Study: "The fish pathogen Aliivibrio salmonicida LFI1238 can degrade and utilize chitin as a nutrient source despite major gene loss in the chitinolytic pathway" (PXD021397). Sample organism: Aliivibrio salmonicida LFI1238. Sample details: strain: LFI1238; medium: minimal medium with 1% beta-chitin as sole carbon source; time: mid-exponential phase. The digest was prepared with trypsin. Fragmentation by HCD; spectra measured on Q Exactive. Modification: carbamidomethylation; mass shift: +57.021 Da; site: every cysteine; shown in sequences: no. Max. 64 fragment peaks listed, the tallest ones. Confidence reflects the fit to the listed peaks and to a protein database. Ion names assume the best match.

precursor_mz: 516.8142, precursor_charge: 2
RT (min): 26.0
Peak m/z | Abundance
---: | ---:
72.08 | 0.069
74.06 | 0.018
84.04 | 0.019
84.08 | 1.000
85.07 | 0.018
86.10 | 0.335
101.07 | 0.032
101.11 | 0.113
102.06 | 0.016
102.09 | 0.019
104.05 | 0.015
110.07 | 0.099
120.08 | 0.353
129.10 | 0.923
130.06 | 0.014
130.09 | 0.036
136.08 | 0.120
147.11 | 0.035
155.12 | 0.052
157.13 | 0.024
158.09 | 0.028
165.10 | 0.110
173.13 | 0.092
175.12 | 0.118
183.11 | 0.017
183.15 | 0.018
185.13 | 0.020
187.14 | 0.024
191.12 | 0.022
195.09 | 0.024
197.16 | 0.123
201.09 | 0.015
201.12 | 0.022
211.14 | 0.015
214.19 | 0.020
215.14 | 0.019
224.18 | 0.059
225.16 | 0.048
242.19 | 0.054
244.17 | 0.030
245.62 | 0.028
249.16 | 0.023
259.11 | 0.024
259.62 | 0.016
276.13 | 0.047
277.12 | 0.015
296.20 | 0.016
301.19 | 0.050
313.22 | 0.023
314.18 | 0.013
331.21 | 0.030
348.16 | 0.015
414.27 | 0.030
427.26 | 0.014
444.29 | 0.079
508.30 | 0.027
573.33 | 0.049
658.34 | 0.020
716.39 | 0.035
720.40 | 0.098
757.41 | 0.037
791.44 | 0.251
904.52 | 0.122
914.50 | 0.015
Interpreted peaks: 175.12 -> y1 +R; 331.21 -> y3 +GV; 444.29 -> y4 +L; 573.33 -> y5 +E; 720.40 -> y6 +F; 791.44 -> y7 +A; 904.52 -> y8 +L; 242.19 -> b2 +KL; 313.22 -> b3 +A; 158.09 -> y1-17; 314.18 -> y3-17; 427.26 -> y4-17; 224.18 -> b2-18; 225.16 -> b2-17; 296.20 -> b3-17; 101.11 -> a1; 214.19 -> a2; 508.30 -> parent-17^2; 348.16 -> internal AFE; 72.08 -> V immonium; 84.04 -> E-18 immonium; 84.08 -> K-17 immonium; 86.10 -> L/I immonium; 102.06 -> E immonium; 120.08 -> F immonium
Candidate peptides:
- KLAFELGVR, probability 0.99
PTMs: none | Calculated monoisotopic mass: 1031.6128 Da | Precursor mass error: +1.0 ppm | Explained intensity: 56% | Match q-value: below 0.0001 | Source protein: Carbamoyl phosphate synthase large chain (carB, B6END0) | Protein positions: 814-822 | Protein's organism: Aliivibrio salmonicida